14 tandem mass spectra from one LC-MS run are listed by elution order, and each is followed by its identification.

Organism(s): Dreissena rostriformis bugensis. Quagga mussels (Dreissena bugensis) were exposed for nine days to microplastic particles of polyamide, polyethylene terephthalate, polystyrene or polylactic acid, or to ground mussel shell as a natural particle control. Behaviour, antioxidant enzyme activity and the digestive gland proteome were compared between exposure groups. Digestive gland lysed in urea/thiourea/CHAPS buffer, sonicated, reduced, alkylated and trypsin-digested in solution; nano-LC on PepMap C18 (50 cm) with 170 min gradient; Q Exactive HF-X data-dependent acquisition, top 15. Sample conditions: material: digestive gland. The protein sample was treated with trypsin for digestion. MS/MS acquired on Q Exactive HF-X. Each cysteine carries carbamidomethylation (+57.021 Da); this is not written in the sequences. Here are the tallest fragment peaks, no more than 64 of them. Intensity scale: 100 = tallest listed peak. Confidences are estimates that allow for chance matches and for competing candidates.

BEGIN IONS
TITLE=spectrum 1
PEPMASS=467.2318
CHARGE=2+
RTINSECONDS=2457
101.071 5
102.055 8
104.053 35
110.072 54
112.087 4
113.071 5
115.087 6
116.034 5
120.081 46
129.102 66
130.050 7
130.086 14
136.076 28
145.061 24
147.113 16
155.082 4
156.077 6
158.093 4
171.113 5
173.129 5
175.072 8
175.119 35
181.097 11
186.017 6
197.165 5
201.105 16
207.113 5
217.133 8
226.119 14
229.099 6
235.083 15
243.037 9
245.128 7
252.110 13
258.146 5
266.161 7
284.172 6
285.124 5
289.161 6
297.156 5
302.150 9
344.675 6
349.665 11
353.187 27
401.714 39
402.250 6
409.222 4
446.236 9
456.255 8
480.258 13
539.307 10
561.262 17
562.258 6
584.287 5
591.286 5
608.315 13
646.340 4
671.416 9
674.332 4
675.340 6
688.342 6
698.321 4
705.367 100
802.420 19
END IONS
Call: MPPQAAYR
P(correct): 99%
Elemental formula: C41H64N12O11S | Theoretical neutral mass: 932.4538 Da | Error: -5.1 ppm | Cleavages seen: 6 of 7 | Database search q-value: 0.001
Peak assignments:
175.119 y1
409.222 y3
480.258 y4
608.315 y5
705.367 y6
353.187 y6++
802.420 y7
401.714 y7++
229.099 b2
158.093 y1-NH3
591.286 y5-NH3
688.342 y6-NH3
344.675 y6-NH3++
201.105 a2
226.119 internal-PQ
297.156 internal-PQA
101.071 imm(Q)
104.053 imm(M)
112.087 imm(R-NH3)
136.076 imm(Y)

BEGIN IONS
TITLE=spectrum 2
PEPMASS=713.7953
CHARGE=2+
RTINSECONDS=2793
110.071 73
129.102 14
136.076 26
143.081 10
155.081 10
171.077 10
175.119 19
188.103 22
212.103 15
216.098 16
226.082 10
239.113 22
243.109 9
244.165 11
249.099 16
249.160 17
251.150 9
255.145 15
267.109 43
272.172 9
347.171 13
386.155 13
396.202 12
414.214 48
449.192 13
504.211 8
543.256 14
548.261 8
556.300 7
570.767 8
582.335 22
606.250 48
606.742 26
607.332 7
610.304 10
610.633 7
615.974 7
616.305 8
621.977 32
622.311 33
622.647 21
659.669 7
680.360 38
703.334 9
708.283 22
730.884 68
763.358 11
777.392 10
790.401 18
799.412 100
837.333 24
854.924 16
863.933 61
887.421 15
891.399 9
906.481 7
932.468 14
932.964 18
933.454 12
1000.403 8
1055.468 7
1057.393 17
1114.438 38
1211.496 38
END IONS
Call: NTPGGYECVCNR
P(correct): 99%
Elemental formula: C56H87N19O21S2 | Theoretical neutral mass: 1425.5765 Da | Error: -0.3 ppm | Cleavages seen: 7 of 11 | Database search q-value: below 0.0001
Peak assignments:
175.119 y1
449.192 y3
548.261 y4
837.333 y6
1000.403 y7
1114.438 y9
1211.496 y10
606.250 y10++
216.098 b2
188.103 a2
212.103 internal-PGG
504.211 internal-PGGYE
136.076 imm(Y)

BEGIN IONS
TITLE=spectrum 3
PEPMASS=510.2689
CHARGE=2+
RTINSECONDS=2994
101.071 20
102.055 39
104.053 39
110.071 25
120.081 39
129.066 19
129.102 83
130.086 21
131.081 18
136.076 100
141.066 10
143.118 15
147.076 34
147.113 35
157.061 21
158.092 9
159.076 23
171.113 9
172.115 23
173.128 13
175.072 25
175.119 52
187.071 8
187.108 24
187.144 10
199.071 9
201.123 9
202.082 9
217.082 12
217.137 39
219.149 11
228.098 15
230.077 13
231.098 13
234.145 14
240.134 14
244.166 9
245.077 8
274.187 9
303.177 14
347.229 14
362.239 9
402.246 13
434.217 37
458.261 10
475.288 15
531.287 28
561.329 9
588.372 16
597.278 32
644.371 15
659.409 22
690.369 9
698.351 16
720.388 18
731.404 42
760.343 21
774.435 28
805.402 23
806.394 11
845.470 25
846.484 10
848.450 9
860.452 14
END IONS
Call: SSADAIQSIK
P(correct): 90%
Elemental formula: C42H74N12O17 | Theoretical neutral mass: 1018.5295 Da | Error: -6.1 ppm | Cleavages seen: 8 of 9 | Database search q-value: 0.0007
Peak assignments:
147.113 y1
347.229 y3
475.288 y4
588.372 y5
659.409 y6
774.435 y7
845.470 y8
175.072 b2
760.343 b8
129.102 y1-H2O
130.086 y1-NH3
458.261 y4-NH3
157.061 b2-H2O
228.098 b3-H2O
147.076 a2
101.071 imm(Q)

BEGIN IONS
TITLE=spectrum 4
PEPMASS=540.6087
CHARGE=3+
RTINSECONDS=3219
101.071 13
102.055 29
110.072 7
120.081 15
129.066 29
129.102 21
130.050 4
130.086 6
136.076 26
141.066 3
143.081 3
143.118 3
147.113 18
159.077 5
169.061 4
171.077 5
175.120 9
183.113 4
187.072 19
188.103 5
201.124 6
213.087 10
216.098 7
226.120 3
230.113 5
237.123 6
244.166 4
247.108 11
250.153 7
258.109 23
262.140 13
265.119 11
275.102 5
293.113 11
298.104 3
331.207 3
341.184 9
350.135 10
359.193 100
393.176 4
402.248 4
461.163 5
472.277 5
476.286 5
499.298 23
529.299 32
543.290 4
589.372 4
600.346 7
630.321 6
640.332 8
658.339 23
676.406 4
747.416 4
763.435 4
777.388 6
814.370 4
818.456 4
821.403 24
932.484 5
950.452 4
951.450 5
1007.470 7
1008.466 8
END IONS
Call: NTTAGDKNAFTPGGLR
P(correct): 90%
Elemental formula: C68H110N22O24 | Theoretical neutral mass: 1618.8063 Da | Error: -1.3 ppm | Cleavages seen: 8 of 15 | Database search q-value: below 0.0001
Peak assignments:
175.120 y1
402.248 y4
499.298 y5
250.153 y5++
600.346 y6
747.416 y7
818.456 y8
932.484 y9
216.098 b2
393.176 b8-NH3++
188.103 a2
120.081 imm(F)

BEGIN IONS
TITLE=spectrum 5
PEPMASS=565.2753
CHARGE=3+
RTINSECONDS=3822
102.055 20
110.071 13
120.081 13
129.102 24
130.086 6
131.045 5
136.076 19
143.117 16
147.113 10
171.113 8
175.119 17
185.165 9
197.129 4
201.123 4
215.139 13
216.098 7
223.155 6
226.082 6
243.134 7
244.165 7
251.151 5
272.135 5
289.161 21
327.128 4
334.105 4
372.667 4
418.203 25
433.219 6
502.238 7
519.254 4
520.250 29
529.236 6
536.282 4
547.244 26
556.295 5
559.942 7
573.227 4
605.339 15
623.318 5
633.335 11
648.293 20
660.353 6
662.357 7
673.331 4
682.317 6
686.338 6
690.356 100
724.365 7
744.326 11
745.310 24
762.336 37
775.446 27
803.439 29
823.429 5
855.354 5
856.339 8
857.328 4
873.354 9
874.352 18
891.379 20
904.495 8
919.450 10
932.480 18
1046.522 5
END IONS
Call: RFESIGLENTEENR
P(correct): 99%
Elemental formula: C70H112N22O27 | Theoretical neutral mass: 1692.8067 Da | Error: -1.6 ppm | Cleavages seen: 11 of 13 | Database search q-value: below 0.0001
Peak assignments:
175.119 y1
289.161 y2
418.203 y3
547.244 y4
648.293 y5
762.336 y6
891.379 y7
433.219 b3
520.250 b4
633.335 b5
690.356 b6
803.439 b7
932.480 b8
1046.522 b9
272.135 y2-NH3
529.236 y4-H2O
744.326 y6-H2O
745.310 y6-NH3
372.667 y6-H2O++
874.352 y7-NH3
502.238 b4-H2O
673.331 b6-NH3
605.339 a5
662.357 a6
775.446 a7
143.117 internal-IG-CO
171.113 internal-IG
201.123 internal-SI
215.139 internal-LE-CO
216.098 internal-NT
243.134 internal-LE
102.055 imm(E)
120.081 imm(F)

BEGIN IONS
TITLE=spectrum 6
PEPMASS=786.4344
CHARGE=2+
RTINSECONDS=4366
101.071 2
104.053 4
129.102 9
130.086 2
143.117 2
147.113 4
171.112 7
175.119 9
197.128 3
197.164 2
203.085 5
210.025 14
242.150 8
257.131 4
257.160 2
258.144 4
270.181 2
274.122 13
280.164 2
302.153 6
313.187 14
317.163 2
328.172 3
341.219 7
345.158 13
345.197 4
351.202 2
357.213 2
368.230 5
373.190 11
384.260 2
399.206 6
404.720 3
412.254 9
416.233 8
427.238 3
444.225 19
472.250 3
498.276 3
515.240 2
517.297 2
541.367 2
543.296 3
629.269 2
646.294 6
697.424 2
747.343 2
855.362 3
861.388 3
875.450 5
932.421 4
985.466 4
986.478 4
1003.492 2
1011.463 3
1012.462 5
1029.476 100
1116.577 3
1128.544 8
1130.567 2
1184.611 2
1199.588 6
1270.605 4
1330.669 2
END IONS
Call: KLDVLQGTAEEIQK
P(correct): 90%
Elemental formula: C68H118N18O24 | Theoretical neutral mass: 1570.8566 Da | Error: -1.5 ppm | Cleavages seen: 8 of 13 | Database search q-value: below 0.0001
Peak assignments:
147.113 y1
517.297 y4
875.450 y8
1003.492 y9
1116.577 y10
1330.669 y12
357.213 b3
697.424 b6
1184.611 b11
129.102 y1-H2O
130.086 y1-NH3
257.160 y2-H2O
258.144 y2-NH3
986.478 y9-NH3
101.071 imm(Q)

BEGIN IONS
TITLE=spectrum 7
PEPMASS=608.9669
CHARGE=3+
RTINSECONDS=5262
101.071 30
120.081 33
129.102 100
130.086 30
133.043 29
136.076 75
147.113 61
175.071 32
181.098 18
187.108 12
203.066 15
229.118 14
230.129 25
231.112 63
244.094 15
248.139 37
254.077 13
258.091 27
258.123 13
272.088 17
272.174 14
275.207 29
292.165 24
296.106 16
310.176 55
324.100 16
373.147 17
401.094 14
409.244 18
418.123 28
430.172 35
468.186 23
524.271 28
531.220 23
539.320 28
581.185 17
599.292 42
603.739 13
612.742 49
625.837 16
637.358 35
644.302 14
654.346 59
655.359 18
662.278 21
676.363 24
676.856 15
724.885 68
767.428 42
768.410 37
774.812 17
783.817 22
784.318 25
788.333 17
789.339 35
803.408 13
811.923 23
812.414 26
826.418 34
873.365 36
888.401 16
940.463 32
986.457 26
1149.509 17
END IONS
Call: DSSSPTAYTLSWTRPR
P(correct): 90%
Elemental formula: C79H121N23O27 | Theoretical neutral mass: 1823.8802 Da | Error: -0.7 ppm | Cleavages seen: 6 of 15 | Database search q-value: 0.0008
Peak assignments:
272.174 y2
625.837 y10++
676.363 y11++
724.885 y12++
768.410 y13++
811.923 y14++
203.066 b2
803.408 y14-NH3++
272.088 b3-H2O
175.071 a2
136.076 imm(Y)

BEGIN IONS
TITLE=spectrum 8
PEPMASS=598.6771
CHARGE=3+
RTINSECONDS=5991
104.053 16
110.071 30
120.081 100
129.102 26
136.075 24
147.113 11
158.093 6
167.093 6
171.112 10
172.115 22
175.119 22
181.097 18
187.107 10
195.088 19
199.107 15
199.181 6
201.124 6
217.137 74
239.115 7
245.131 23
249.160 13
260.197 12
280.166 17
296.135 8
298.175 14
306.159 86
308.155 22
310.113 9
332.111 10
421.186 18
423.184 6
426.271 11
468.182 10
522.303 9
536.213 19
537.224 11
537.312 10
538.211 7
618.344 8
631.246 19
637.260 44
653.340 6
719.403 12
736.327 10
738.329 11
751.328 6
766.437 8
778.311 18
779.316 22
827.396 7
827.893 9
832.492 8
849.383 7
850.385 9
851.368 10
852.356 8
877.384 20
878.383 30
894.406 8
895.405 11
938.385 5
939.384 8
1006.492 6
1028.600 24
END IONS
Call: MIILGHTPVLTSAAEIK
P(correct): 90%
Elemental formula: C81H140N20O23S | Theoretical neutral mass: 1793.0121 Da | Error: -1.5 ppm | Cleavages seen: 7 of 16 | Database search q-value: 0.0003
Peak assignments:
147.113 y1
260.197 y2
618.344 y6
719.403 y7
832.492 y8
1028.600 y10
245.131 b2
766.437 b7
129.102 y1-H2O
217.137 a2
280.166 internal-TPV-H2O
296.135 internal-GHT
298.175 internal-TPV
104.053 imm(M)
110.071 imm(H)
Probable co-eluting peptide: HGDTGYFVKPTVFSDVTDDMR [z=4] - y1 175.119, b2 195.088, y2 306.159, b3 310.113, y3 421.186, b5 468.182, y4 536.213, b6 631.246, y5 637.260, y6 736.327, b7 778.311, b8 877.384, y8 938.385

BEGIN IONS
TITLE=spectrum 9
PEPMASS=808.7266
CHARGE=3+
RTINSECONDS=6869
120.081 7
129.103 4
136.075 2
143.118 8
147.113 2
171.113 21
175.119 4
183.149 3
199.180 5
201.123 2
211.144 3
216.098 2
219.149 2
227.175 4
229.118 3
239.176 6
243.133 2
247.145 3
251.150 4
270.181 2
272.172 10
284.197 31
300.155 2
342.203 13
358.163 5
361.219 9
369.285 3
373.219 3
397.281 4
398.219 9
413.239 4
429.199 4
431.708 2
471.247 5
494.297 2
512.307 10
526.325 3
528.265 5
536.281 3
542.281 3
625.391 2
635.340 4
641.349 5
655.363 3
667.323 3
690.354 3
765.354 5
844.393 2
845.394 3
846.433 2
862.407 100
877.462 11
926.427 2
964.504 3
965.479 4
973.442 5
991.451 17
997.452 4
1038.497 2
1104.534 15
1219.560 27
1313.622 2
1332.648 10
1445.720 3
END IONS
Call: ALEHGMVGMAFTNTSPLMYPTR
P(correct): 90%
Elemental formula: C106H166N28O31S3 | Theoretical neutral mass: 2423.1436 Da | Error: +5.9 ppm | Cleavages seen: 8 of 21 | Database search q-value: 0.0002
Peak assignments:
175.119 y1
373.219 y3
536.281 y4
667.323 y5
877.462 y7
964.504 y8
926.427 b9
997.452 b10
765.354 b15-H2O++
120.081 imm(F)
136.075 imm(Y)
Probable co-eluting peptide: AILVDLEPGTMDSVR [z=2] - y3 361.219, b4 397.281, b5 512.307, b6 625.391, y8 862.407, y9 991.451, y10 1104.534, y11 1219.560

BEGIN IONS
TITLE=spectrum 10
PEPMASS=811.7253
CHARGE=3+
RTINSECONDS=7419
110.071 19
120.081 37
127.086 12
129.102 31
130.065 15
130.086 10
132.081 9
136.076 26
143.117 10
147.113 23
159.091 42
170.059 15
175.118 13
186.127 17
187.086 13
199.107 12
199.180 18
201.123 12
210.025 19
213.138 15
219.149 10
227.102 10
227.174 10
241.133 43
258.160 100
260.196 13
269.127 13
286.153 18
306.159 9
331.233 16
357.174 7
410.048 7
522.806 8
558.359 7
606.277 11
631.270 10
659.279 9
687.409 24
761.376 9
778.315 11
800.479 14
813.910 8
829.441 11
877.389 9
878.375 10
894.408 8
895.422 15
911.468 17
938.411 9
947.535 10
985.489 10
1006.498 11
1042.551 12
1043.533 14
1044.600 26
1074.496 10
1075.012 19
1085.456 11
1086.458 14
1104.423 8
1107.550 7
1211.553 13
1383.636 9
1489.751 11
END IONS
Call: WVSYVDGHSEDNPFIENIALK
P(correct): 99%
Elemental formula: C111H161N27O35 | Theoretical neutral mass: 2432.1648 Da | Error: -4.4 ppm | Cleavages seen: 10 of 20 | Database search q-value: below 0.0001
Peak assignments:
147.113 y1
260.196 y2
331.233 y3
558.359 y5
687.409 y6
800.479 y7
1044.600 y9
522.806 y9++
1489.751 y13
813.910 y14++
1074.496 y19++
286.153 b2
938.411 b16++
129.102 y1-H2O
130.086 y1-NH3
258.160 a2
357.174 internal-IEN
110.071 imm(H)
120.081 imm(F)
136.076 imm(Y)
159.091 imm(W)

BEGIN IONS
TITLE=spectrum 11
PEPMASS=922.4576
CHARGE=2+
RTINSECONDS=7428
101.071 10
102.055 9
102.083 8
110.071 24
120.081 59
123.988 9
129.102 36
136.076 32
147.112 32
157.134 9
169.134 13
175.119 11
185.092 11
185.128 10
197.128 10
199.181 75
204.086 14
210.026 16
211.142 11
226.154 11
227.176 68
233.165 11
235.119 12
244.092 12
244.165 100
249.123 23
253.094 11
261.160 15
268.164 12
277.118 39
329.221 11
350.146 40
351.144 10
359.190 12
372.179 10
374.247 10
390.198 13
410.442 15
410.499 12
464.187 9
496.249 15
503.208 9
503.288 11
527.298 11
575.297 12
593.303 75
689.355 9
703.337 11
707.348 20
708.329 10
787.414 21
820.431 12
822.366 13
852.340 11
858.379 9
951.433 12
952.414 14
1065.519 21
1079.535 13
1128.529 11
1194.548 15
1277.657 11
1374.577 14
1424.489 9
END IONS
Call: ILFEFENMLNPHDPK
P(correct): 99%
Elemental formula: C85H126N20O24S | Theoretical neutral mass: 1842.8975 Da | Error: +1.7 ppm | Cleavages seen: 12 of 14 | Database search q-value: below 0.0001
Peak assignments:
147.112 y1
244.165 y2
359.190 y3
496.249 y4
593.303 y5
707.348 y6
820.431 y7
1065.519 y9
1194.548 y10
227.176 b2
374.247 b3
503.288 b4
129.102 y1-H2O
226.154 y2-H2O
575.297 y5-H2O
199.181 a2
233.165 internal-LF-CO
235.119 internal-PH
244.092 internal-EN
249.123 internal-FE-CO
253.094 internal-HD
261.160 internal-LF
277.118 internal-FE
350.146 internal-PHD
464.187 internal-NPHD
102.055 imm(E)
110.071 imm(H)
120.081 imm(F)

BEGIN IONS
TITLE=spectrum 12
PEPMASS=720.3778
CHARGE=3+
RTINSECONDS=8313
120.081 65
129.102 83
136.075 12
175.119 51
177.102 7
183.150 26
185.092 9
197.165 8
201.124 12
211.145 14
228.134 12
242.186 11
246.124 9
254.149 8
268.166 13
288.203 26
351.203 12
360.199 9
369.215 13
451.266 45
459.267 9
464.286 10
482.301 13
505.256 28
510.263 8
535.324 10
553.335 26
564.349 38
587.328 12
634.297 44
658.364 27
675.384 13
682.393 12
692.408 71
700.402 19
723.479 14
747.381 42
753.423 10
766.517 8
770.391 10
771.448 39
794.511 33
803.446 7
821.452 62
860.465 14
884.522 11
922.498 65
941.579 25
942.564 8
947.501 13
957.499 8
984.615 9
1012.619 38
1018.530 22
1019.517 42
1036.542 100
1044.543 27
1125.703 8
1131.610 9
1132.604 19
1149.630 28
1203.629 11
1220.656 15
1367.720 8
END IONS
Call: VGVTMAQTVIDPSLLEACVR
P(correct): 90%
Elemental formula: C92H159N25O30S2 | Theoretical neutral mass: 2158.1126 Da | Error: -0.5 ppm | Cleavages seen: 7 of 19 | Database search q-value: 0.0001
Peak assignments:
175.119 y1
505.256 y4
634.297 y5
747.381 y6
860.465 y7
947.501 y8
1044.543 y9
770.391 b8-H2O
129.102 a2

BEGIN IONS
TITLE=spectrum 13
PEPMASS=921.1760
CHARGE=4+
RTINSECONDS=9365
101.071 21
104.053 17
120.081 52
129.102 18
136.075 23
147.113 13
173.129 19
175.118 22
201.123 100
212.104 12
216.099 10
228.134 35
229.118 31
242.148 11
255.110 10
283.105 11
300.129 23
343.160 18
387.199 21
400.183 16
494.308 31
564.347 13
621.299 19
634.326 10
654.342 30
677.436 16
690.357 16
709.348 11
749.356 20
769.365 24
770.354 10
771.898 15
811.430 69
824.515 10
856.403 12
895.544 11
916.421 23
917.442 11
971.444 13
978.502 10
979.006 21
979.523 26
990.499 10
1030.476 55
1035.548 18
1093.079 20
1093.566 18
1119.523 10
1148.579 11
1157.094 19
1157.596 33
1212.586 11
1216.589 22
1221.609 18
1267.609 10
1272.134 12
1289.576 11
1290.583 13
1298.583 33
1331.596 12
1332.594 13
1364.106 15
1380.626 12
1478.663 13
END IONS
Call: DINGQSIAGVMPESADKVEDFFDSVNFDCPHLK
P(correct): 90%
Elemental formula: C160H241N41O55S2 | Theoretical neutral mass: 3680.6763 Da | Error: -0.4 ppm | Cleavages seen: 12 of 32 | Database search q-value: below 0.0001
Peak assignments:
147.113 y1
494.308 y4
654.342 y5
769.365 y6
1030.476 y8
1331.596 y11
1478.663 y12
1298.583 y22++
1364.106 y23++
229.118 b2
343.160 b3
400.183 b4
129.102 y1-H2O
1289.576 y22-H2O++
201.123 a2
216.099 internal-QS
228.134 internal-IN
242.148 internal-IAG
300.129 internal-NGQ
101.071 imm(Q)
104.053 imm(M)
120.081 imm(F)
1332.594 y11 iso1

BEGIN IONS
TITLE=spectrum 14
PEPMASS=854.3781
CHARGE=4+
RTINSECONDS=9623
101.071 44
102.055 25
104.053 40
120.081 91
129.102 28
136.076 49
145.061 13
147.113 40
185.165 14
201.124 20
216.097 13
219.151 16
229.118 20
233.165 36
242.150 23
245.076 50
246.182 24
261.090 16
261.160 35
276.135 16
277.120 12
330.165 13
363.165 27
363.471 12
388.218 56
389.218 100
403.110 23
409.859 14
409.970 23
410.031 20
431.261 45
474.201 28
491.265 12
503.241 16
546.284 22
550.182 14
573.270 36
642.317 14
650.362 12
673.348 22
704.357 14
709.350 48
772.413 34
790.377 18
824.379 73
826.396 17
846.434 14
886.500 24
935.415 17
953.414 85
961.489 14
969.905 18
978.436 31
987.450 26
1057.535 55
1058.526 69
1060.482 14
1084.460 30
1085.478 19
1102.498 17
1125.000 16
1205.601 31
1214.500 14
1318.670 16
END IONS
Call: QSFQVIENLHDLFGDDDLDEMEDYDGQVK
P(correct): 90%
Elemental formula: C147H216N36O56S | Theoretical neutral mass: 3413.4882 Da | Error: -1.4 ppm | Cleavages seen: 11 of 28 | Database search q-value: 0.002
Peak assignments:
147.113 y1
246.182 y2
431.261 y4
546.284 y5
709.350 y6
824.379 y7
953.414 y8
1084.460 y9
216.097 b2
363.165 b3
987.450 b17++
129.102 y1-H2O
935.415 y8-H2O
474.201 b4-NH3
573.270 b5-NH3
978.436 b17-H2O++
101.071 a1
201.124 internal-DL-CO
229.118 internal-DL
233.165 internal-LF-CO
245.076 internal-DE
261.090 internal-EM
261.160 internal-LF
276.135 internal-FQ
403.110 internal-GDDD
102.055 imm(E)
104.053 imm(M)
120.081 imm(F)
136.076 imm(Y)